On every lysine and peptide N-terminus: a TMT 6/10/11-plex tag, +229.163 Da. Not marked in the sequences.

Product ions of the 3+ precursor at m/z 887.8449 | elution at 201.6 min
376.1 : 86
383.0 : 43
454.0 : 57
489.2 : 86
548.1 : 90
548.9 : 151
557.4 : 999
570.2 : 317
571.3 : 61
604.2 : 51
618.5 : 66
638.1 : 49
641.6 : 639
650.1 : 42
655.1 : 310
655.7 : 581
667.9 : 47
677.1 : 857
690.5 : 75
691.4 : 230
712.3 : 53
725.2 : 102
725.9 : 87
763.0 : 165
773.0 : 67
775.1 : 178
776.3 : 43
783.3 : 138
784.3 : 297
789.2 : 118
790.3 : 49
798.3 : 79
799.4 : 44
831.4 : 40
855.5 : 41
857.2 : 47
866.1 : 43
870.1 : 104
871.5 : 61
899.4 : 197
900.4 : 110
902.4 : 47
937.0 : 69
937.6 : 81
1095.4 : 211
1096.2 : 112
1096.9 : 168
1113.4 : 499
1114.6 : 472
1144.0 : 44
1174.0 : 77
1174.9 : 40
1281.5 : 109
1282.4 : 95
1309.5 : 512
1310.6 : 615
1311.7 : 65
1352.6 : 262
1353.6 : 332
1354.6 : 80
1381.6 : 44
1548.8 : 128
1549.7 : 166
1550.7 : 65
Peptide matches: {"NILPMTPVWAPVPNLNADLK": 0.99}
Modified residues: only the fixed ones
Molecular formula: C118[13C]8H203N27[15N]2O31S
Calculated mass: 2660.5130 Da
Error: -0.0 ppm
Share of listed intensity explained: 57%
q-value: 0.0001
What each peak is: 376.1 = y1+, 489.2 = y2+, 548.1 = b8++ or y8-H2O++, 557.4 = y8++, 570.2 = b3+, 571.3 = b3+ isotope, 604.2 = y3+, 655.7 = y10++, 677.1 = b10++, 691.4 = y11++, 725.2 = b11++, 784.3 = y12++, 789.2 = y5+, 790.3 = y5+ isotope, 798.3 = b5+, 799.4 = b5+ isotope, 899.4 = b6+, 900.4 = b6+ isotope, 902.4 = y6+, 937.0 = b15++, 1095.4 = b8+, 1113.4 = y8+, 1144.0 = b19++, 1281.5 = b9+, 1282.4 = b9+ isotope, 1309.5 = y10+, 1352.6 = b10+, 1548.8 = b12+

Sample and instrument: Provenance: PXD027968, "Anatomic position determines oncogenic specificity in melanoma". Derived from Homo sapiens. The sample: strain: WM3918; material: melanoma cells; genotype: CRKL overexpression; extract: anti-V5 immunoprecipitation; multiplexed groups: V5-tagged CRKL bait (6 replicates) and untagged CRKL control (5 replicates). Proteins were digested with trypsin. The peptide ions were fragmented by CID; the mass spectrometer was Orbitrap Fusion Lumos. Fragment tolerance: 0.5 m/z.